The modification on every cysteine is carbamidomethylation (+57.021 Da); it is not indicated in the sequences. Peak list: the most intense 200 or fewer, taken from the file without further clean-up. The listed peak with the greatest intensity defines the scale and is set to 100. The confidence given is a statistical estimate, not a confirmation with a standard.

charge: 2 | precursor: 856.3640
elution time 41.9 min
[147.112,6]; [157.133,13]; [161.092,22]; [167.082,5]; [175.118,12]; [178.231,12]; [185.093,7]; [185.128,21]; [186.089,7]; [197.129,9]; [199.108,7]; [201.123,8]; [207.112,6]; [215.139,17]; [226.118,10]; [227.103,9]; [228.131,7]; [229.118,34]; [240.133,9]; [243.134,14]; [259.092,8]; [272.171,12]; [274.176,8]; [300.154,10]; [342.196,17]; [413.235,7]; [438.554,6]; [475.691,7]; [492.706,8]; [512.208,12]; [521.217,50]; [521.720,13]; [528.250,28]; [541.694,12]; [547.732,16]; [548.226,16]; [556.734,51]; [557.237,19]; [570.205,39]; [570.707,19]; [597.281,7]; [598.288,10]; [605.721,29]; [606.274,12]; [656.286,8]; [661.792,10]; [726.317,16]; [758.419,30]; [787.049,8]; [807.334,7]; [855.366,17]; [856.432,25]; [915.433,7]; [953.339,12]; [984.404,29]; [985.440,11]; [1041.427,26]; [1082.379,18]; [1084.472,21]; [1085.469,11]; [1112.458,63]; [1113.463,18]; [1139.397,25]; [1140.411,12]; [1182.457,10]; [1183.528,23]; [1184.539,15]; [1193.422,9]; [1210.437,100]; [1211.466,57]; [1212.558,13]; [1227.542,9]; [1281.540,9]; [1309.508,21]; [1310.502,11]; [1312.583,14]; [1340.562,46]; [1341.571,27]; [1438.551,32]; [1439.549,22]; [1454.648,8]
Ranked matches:
#1 ANRADS(ph)EEEGAVELAA (99%)
PTMs: phosphorylation on S6 | Chemical formula: C65H107N20O32P | Theoretical neutral mass: 1710.7098 Da
Ions assigned:
  157.133 LA-CO internal
  161.092 y2
  185.128 LA internal
  186.089 b2
  201.123 VE-CO internal
  215.139 EL-CO internal
  229.118 VE internal
  243.134 EL internal
  259.092 EE internal
  274.176 y3
  300.154 AVE internal
  492.706 b9-H3PO4(2+)
  521.217 b10-H3PO4(2+)
  521.720 b10-H3PO4(2+) 13C
  528.250 b5
  541.694 b9(2+)
  556.734 b11-H3PO4(2+)
  557.237 b11-H3PO4(2+) 13C
  570.205 b10(2+)
  570.707 b10(2+) 13C
  597.281 b6-H3PO4
  605.721 b11(2+)
  606.274 b12-H3PO4(2+)
  726.317 b7-H3PO4
  953.339 b8
  984.404 b9-H3PO4
  1041.427 b10-H3PO4
  1082.379 b9
  1112.458 b11-H3PO4
  1113.463 b11-H3PO4 13C
  1139.397 b10
  1193.422 b11-NH3
  1210.437 b11
  1309.508 b12
  1310.502 b12 13C
  1340.562 b13-H3PO4
  1341.571 b13-H3PO4 13C
  1438.551 b13
  1439.549 b13 13C

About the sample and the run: Species: Mus musculus. Conditions of this sample: strain: C57; material: sensorimotor cortex homogenate; treatment: alpha-synuclein preformed fibrils; time: 3 months post-injection; extract: phosphopeptide enrichment (PolyMAC). Protein cleavage by trypsin. Instrument: Orbitrap Fusion Lumos (fragmentation by HCD).